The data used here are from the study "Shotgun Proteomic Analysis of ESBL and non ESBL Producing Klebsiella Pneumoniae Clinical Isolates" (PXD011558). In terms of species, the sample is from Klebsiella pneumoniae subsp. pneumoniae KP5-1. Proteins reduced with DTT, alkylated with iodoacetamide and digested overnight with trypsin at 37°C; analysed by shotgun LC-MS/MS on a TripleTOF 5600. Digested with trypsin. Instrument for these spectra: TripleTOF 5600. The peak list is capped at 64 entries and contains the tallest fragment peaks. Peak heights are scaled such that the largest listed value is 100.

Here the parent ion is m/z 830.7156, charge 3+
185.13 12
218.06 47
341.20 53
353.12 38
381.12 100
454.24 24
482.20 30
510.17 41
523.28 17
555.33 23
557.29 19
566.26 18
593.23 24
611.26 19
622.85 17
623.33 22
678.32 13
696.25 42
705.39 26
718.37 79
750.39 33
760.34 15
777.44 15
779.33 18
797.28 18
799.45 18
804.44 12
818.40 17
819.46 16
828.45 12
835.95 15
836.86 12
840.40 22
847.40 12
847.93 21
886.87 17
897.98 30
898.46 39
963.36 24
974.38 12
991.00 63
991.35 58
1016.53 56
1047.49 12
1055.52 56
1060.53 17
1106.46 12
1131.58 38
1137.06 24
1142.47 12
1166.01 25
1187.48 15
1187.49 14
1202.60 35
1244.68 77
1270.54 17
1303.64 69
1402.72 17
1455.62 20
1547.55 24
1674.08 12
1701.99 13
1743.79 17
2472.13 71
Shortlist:
1. C[+57.0215]GYEWTGHPVTADGQIYTLHGK, 99%
Chemical formula: C111H160N30O34S; Calculated monoisotopic mass: 2489.1434 Da; Mass error: -7.4 ppm; Bond coverage: 14 of 21; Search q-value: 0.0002; Neutral mass: 2489.125 Da
Peak annotations: b2 (218.06) | y3 (341.20) | a3 (353.12) | b3 (381.12) | b4 (510.17) | y5 (555.33) | y10-H2O++ (557.29) | b5 (696.25) | y6 (718.37) | y14++ (750.39) | b6 (797.28) | y16++ (847.40) | b16++ (886.87) | y17++ (897.98) | a8 (963.36) | y18++ (991.00) | b8 (991.35) | y9 (1016.53) | y19++ (1055.52) | y10 (1131.58) | y20++ (1137.06) | b10 (1187.49) | y11 (1202.60) | b11-H2O (1270.54) | y12 (1303.64) | y13 (1402.72)